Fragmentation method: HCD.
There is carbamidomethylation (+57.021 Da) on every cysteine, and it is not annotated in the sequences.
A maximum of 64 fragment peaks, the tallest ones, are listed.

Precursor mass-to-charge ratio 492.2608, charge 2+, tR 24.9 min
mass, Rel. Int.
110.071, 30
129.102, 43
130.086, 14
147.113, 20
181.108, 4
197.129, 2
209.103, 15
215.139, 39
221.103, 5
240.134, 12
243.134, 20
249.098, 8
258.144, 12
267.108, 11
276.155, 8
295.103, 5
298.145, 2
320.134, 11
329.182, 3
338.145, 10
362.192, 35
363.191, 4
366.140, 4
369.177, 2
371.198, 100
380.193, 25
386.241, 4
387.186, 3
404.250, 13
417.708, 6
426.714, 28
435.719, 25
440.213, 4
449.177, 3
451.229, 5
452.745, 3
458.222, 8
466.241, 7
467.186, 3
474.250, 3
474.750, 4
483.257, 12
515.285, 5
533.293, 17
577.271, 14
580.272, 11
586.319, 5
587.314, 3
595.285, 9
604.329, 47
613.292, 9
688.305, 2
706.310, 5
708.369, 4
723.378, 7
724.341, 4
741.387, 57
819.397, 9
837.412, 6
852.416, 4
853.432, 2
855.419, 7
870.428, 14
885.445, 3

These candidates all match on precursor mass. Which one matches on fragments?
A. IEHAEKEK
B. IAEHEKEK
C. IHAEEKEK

Best fit: A

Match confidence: 99%
Fragment ions: 110.071 [imm H] | 129.102 [y1-18] | 130.086 [y1-17] | 147.113 [y1] | 181.108 [HA-28 internal] | 209.103 [HA internal] | 215.139 [a2] | 243.134 [b2] | 249.098 [EH-18 internal] | 258.144 [y2-18] | 267.108 [EH internal] | 276.155 [y2] | 320.134 [EHA-18 internal] | 329.182 [AEK internal] | 338.145 [EHA internal] | 362.192 [y6-18^2+] | 369.177 [EKE-18 internal] | 371.198 [y6^2+] | 380.193 [b3] | 386.241 [y3-18] | 387.186 [EKE internal] | 404.250 [y3] | 426.714 [y7-18^2+] | 435.719 [y7^2+] | 451.229 [b4] | 458.222 [AEKE internal] | 466.241 [HAEK internal] | 467.186 [EHAE internal] | 483.257 [prec-18^2+] | 515.285 [y4-18] | 533.293 [y4] | 580.272 [b5] | 586.319 [y5-18] | 604.329 [y5] | 708.369 [b6] | 723.378 [y6-18] | 741.387 [y6] | 819.397 [b7-18] | 837.412 [b7] | 852.416 [y7-18] | 870.428 [y7]